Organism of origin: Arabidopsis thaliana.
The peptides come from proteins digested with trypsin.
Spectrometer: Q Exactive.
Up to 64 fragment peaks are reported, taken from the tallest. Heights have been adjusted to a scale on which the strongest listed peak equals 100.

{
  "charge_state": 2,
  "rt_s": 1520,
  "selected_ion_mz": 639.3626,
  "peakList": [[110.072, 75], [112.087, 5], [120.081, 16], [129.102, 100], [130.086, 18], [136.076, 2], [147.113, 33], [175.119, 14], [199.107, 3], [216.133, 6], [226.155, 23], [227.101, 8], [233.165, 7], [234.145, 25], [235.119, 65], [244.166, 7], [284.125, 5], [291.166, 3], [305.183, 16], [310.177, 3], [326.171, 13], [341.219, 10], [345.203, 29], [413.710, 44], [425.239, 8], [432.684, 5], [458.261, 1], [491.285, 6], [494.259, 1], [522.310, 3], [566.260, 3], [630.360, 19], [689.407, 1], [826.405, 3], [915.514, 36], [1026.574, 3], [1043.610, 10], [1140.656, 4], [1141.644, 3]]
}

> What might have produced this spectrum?
HPKPEVVSVASK
Confidence in the match: high, 99%

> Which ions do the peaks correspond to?
129.102 [y1-H2O]; 110.072 [immonium H]; 235.119 [b2]; 915.514 [y9]; 147.113 [y1]; 345.203 [b3-H2O]; 234.145 [y2]; 226.155 [internal PK]; 630.360 [precursor-H2O++]; 130.086 [y1-NH3]; 305.183 [y3]; 326.171 [internal PEV]; 1043.610 [y10]; 227.101 [internal PE]; 425.239 [internal PEVV]; 216.133 [y2-H2O]; 491.285 [y5]; 1140.656 [y11]; 522.310 [y10++]; 1026.574 [b10-H2O]; 199.107 [internal PE-CO]; 458.261 [y9++]